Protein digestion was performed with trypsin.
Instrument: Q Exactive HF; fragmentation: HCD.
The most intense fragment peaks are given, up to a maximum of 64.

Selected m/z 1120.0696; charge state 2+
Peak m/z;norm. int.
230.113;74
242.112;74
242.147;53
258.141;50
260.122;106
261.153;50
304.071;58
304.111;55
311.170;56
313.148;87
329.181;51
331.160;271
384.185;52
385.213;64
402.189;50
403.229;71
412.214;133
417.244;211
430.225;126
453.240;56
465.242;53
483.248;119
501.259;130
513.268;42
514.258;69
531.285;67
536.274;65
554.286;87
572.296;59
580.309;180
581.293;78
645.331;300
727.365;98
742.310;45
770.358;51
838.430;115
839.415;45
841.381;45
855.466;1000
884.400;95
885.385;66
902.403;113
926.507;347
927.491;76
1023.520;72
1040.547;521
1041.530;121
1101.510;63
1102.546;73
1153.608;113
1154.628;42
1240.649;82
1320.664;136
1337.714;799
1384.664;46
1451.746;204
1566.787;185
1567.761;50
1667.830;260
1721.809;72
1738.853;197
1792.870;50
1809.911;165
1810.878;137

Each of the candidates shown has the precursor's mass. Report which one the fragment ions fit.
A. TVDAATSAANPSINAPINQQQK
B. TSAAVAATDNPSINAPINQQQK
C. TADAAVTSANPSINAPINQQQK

B. Matched b and y ions stand at 10 for A, 19 for B and 11 for C.

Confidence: secure
Fragment assignments:
230.113: int SAA
242.112: b3-H2O
242.147: int AAV
258.141: y2-NH3
260.122: b3
313.148: b4-H2O
329.181: int SAAV
331.160: b4
403.229: y3
412.214: b5-H2O
430.225: b5
483.248: b6-H2O
501.259: b6
514.258: y4-NH3
531.285: y4
554.286: b7-H2O
572.296: b7
580.309: int PSINAP
645.331: y5
770.358: b9-H2O
838.430: y7-NH3
855.466: y7
884.400: b10-H2O
885.385: b10-NH3
926.507: y8
1023.520: y9-NH3
1040.547: y9
1240.649: y11
1337.714: y12
1384.664: b15
1451.746: y13
1566.787: y14
1667.830: y15
1738.853: y16
1792.870: y17-NH3
1809.911: y17